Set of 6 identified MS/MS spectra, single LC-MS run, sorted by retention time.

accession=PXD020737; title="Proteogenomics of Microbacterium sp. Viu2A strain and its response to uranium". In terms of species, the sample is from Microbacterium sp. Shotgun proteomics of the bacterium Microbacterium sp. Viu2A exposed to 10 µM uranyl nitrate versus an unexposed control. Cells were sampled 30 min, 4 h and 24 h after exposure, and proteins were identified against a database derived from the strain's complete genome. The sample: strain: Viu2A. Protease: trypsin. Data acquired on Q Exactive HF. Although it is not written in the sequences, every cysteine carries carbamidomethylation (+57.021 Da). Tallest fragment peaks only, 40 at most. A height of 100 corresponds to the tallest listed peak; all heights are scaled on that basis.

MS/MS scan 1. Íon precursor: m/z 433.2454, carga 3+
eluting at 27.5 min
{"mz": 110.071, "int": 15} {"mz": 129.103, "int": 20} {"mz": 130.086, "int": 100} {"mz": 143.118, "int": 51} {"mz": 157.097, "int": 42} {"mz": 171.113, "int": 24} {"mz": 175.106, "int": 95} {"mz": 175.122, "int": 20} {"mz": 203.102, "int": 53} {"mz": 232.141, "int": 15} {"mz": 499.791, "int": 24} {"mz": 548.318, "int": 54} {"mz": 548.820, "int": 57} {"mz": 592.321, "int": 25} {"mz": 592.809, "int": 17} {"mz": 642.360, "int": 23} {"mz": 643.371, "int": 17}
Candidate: TTPTVRPGIAER, probability 90%
Modifications: none
Molecular formula: C55H96N18O18
Fragment ions:
175.122 → y1
642.360 → y6
499.791 → y9 2+
548.318 → y10 2+
203.102 → b2
175.106 → a2
143.118 → internal-GI-CO
171.113 → internal-GI
548.820 → y10 2+ iso1

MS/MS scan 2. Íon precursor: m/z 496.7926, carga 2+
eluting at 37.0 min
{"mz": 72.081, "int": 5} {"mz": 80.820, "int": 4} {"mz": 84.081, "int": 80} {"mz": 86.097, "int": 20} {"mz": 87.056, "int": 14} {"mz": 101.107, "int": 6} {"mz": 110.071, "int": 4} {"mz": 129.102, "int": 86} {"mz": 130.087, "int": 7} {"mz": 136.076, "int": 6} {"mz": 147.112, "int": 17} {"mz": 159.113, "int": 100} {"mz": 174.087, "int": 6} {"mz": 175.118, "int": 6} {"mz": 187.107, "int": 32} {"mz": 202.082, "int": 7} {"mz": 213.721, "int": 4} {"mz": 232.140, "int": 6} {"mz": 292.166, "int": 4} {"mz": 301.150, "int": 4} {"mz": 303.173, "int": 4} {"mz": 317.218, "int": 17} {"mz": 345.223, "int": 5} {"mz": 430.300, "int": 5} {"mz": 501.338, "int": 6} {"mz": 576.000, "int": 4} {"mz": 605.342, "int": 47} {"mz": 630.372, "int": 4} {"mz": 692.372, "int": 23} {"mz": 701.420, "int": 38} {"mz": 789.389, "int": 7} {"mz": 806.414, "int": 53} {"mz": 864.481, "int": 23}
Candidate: KYAEALGLK, probability 99%
Modifications: none
Molecular formula: C46H77N11O13
Fragment ions:
147.112 → y1
317.218 → y3
430.300 → y4
501.338 → y5
630.372 → y6
701.420 → y7
864.481 → y8
292.166 → b2
129.102 → y1-H2O
130.087 → y1-NH3
101.107 → a1
84.081 → immonium K-NH3
86.097 → immonium L/I
136.076 → immonium Y
Probably co-isolated: SVNSPYLGR [z=2] - y1 175.118, b2 187.107, y2 232.140, b3 301.150, y3 345.223, y5 605.342, y6 692.372, y7 806.414

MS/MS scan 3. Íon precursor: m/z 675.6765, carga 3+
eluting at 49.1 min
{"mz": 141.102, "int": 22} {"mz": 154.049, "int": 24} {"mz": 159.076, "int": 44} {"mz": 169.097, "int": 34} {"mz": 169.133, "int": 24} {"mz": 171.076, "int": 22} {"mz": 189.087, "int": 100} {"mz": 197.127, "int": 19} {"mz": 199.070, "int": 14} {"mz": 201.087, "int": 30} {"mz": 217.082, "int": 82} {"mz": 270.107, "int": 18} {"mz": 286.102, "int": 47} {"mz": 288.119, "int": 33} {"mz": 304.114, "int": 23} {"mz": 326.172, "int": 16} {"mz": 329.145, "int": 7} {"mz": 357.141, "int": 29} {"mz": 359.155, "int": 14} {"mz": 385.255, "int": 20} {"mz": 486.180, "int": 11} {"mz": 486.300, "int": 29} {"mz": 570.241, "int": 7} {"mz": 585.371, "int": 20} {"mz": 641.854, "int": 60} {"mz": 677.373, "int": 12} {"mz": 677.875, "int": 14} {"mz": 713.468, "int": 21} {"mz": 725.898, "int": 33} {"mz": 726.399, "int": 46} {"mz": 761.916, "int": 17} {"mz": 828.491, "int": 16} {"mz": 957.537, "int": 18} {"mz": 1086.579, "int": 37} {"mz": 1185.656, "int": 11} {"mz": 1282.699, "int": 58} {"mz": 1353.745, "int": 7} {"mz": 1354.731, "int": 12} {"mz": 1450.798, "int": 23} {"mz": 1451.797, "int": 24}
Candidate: SESAEAPAPVEEDKVTPLR, probability 99%
Modifications: none
Molecular formula: C86H141N23O33
Fragment ions:
385.255 → y3
486.300 → y4
585.371 → y5
713.468 → y6
828.491 → y7
957.537 → y8
1086.579 → y9
1185.656 → y10
1282.699 → y11
641.854 → y11 2+
1353.745 → y12
677.373 → y12 2+
1450.798 → y13
725.898 → y13 2+
217.082 → b2
304.114 → b3
199.070 → b2-H2O
286.102 → b3-H2O
357.141 → b4-H2O
486.180 → b5-H2O
189.087 → a2
141.102 → internal-AP-CO
159.076 → internal-SA
169.097 → internal-AP
169.133 → internal-PV-CO
197.127 → internal-PV
201.087 → internal-AE
270.107 → internal-ESA-H2O
288.119 → internal-ESA
326.172 → internal-PVE
359.155 → internal-SAEA
570.241 → internal-PVEED
677.875 → y12 2+ iso1
726.399 → y13 2+ iso1
1451.797 → y13 iso1

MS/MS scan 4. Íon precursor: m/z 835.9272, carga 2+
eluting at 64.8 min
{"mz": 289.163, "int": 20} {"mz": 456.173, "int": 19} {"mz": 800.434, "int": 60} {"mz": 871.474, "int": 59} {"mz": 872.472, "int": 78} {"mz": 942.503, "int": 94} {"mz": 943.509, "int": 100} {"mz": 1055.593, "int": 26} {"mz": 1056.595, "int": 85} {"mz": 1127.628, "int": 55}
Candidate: AASEDAALAAGLNVQGGR, probability 90%
Modifications: none
Molecular formula: C68H115N23O26
Fragment ions:
289.163 → y3
800.434 → y8
871.474 → y9
942.503 → y10
1055.593 → y11
456.173 → b5-H2O
943.509 → y10 iso1

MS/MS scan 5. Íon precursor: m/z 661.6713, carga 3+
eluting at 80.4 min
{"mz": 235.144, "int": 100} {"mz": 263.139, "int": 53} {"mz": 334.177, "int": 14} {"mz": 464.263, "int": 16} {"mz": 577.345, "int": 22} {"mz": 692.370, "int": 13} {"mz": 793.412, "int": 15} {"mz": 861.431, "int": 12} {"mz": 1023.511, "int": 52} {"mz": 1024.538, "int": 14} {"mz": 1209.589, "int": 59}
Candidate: VYAAGPSKWTETDIFAAR, probability 90%
Modifications: none
Molecular formula: C91H135N23O27
Fragment ions:
464.263 → y4
577.345 → y5
692.370 → y6
793.412 → y7
1023.511 → y9
1209.589 → y10
263.139 → b2
334.177 → b3
235.144 → a2

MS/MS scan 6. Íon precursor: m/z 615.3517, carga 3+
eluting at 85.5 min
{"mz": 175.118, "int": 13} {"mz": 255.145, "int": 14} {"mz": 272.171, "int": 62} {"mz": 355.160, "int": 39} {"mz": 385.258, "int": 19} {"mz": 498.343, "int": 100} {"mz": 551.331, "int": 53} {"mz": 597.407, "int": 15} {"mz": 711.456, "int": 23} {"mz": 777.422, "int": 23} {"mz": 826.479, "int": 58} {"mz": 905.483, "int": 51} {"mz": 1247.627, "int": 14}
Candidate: RPPLSPEQIDNVLIPR, probability 99%
Modifications: none
Molecular formula: C82H138N24O24
Fragment ions:
175.118 → y1
272.171 → y2
385.258 → y3
498.343 → y4
597.407 → y5
711.456 → y6
826.479 → y7
551.331 → b5
777.422 → b7
905.483 → b8
1247.627 → b11
255.145 → y2-NH3
355.160 → internal-PEQ